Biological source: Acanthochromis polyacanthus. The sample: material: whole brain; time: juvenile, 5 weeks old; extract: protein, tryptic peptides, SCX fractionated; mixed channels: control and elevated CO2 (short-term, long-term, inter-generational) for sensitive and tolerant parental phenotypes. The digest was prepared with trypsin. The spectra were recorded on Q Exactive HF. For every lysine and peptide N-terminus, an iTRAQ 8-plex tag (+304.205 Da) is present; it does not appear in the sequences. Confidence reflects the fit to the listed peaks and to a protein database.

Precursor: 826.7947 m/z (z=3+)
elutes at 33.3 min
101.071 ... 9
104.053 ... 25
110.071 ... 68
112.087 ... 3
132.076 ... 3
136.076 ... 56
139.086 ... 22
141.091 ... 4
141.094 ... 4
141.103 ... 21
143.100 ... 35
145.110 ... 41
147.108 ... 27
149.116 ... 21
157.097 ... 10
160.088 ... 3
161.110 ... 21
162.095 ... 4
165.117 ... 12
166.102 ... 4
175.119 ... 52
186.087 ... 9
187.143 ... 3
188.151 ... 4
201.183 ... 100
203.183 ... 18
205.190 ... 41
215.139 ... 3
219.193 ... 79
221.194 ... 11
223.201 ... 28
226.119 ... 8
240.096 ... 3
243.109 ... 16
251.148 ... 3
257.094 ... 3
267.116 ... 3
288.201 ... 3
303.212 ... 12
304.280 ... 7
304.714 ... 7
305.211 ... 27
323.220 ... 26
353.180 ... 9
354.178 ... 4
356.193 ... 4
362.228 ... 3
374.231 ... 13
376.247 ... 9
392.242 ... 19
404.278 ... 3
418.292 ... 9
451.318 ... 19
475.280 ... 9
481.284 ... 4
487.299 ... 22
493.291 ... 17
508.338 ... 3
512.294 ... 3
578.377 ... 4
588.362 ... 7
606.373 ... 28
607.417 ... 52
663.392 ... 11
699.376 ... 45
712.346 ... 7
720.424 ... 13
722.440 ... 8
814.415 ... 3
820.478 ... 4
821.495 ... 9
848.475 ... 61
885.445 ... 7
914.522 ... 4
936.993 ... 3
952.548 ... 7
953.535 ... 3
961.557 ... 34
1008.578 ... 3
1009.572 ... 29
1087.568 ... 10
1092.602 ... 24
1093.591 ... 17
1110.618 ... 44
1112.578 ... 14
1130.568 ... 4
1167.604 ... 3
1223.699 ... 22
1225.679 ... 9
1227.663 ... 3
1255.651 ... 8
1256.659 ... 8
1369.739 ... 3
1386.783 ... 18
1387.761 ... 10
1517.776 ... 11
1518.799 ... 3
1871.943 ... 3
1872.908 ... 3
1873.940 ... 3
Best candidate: STIGGQIMYLTGMVDKR
Certainty: very high
Also possible: none
PTMs: only the fixed ones
Formula: C94[13C]14H184N28[15N]2O31S2
Monoisotopic mass: 2477.3596 Da
Explained intensity: 41%
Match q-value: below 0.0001
Peak identities:
848.475: b6
136.076: imm. Y
175.119: y1
607.417: y2
1110.618: y7
961.557: b7
1009.572: y6
606.373: b3
305.211: tag ion
104.053: imm. M
1092.602: b8
1223.699: y8
392.242: b1
1386.783: y9
493.291: b2
1093.591: y7-NH3
243.109: internal GGQ
720.424: b5
663.392: b4
475.280: b2-H2O
101.071: imm. Q
722.440: y3
1256.659: b9 M+1
1255.651: b9
952.548: y5
588.362: b3-H2O
578.377: a3
356.193: internal IGGQ
820.478: a6
112.087: imm. R-NH3
936.993: y14++
1227.663: a9
1871.943: b15
1369.739: y9-NH3